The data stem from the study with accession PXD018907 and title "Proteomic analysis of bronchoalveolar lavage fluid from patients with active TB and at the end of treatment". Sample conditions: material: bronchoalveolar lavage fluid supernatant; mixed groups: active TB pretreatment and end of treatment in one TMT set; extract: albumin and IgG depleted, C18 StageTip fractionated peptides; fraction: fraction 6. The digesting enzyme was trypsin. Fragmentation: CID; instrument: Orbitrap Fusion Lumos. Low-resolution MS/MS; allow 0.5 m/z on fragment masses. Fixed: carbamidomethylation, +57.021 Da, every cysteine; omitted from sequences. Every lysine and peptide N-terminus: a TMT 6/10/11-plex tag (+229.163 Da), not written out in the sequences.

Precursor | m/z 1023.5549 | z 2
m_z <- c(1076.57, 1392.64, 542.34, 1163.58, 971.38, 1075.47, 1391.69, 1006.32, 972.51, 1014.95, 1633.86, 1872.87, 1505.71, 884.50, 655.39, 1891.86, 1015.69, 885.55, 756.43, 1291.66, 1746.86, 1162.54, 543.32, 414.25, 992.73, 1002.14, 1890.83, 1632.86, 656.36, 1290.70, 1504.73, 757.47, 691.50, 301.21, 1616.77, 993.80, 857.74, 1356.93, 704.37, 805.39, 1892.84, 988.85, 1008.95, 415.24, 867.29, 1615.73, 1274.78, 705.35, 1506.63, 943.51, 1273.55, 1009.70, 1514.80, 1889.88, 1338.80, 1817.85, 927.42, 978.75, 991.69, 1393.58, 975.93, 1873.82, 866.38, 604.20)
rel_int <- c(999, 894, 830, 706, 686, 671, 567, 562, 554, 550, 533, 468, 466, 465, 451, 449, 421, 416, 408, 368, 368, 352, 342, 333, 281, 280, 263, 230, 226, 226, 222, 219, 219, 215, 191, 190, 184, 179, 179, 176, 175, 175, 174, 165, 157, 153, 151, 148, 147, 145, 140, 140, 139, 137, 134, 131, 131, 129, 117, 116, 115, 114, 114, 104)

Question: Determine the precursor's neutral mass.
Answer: First m/z − 1.00728, then × 2: 2045.095 Da.

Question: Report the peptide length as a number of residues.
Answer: Length: 18 residues.

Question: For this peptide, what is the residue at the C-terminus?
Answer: Arginine, symbol R.

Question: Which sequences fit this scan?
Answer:
#1 AIQLTQSPSSLSASVGDR (very high)

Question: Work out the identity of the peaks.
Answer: {"y6": 604.20, "y7 +S": 691.50, "y11": 1075.47, "y12 +S": 1162.54, "y13 +Q": 1290.70, "y14 +T": 1391.69, "y15 +L": 1504.73, "y16 +Q": 1632.86, "b1 +A": 301.21, "b2 +I": 414.25, "b3 +Q": 542.34, "b4 +L": 655.39, "b5 +T": 756.43, "b6 +Q": 884.50, "y13-NH3": 1273.55, "y16-NH3": 1615.73, "b6-H2O": 866.38, "b11-NH3": 1338.80, "a7": 943.51, "parent-H2O^2": 1014.95, "b3 iso1": 543.32, "b4 iso1": 656.36, "b5 iso1": 757.47, "y16-NH3 iso1": 1616.77}

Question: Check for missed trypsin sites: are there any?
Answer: No missed sites.